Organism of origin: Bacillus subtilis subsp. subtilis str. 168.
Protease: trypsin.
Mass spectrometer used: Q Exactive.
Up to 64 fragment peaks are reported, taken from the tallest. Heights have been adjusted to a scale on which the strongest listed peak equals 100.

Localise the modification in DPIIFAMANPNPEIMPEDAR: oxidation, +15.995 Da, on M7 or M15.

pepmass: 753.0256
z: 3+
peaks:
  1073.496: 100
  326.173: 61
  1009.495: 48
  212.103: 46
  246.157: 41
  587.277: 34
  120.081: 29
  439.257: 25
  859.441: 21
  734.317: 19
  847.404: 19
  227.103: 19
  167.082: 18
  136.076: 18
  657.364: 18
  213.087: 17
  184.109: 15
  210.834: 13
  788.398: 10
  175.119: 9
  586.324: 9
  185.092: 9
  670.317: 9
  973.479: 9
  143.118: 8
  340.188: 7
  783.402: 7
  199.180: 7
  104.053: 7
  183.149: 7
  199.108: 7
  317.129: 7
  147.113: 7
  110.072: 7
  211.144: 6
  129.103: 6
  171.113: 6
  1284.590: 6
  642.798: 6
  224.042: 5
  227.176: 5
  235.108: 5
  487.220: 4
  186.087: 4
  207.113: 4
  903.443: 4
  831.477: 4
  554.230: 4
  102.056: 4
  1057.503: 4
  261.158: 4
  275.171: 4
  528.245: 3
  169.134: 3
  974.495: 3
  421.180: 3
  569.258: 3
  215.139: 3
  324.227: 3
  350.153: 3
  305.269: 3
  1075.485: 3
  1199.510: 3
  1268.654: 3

Modified at M15: DPIIFAMANPNPEIM(+15.99)PEDAR. The modification must be on M15, not on M7, to fit y6 at 734.317, b8 at 859.441 and y9 at 1073.496.

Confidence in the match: 99%
Fragment matches: 102.056: imm. E; 104.053: imm. M; 120.081: imm. F; 175.119: y1; 183.149: int. PI-CO; 184.109: int. NP-CO; 185.092: a2; 186.087: int. AN; 199.108: int. PE-CO; 199.180: int. II-CO; 211.144: int. PI; 212.103: int. NP; 213.087: b2; 227.103: int. PE; 227.176: int. II; 246.157: y2; 261.158: int. IF; 317.129: int. MAN; 324.227: int. PII; 326.173: b3; 340.188: int. PEI; 350.153: int. FAM; 439.257: b4; 487.220: int. PEIM(+15.99); 528.245: y9-H2O 2+; 569.258: y5-H2O; 586.324: b5; 587.277: y5; 642.798: y11 2+; 657.364: b6; 670.317: y6-CH4SO; 734.317: y6; 783.402: y7-CH4SO; 788.398: b7; 847.404: y7; 859.441: b8; 973.479: b9; 1009.495: y9-CH4SO; 1073.496: y9; 1284.590: y11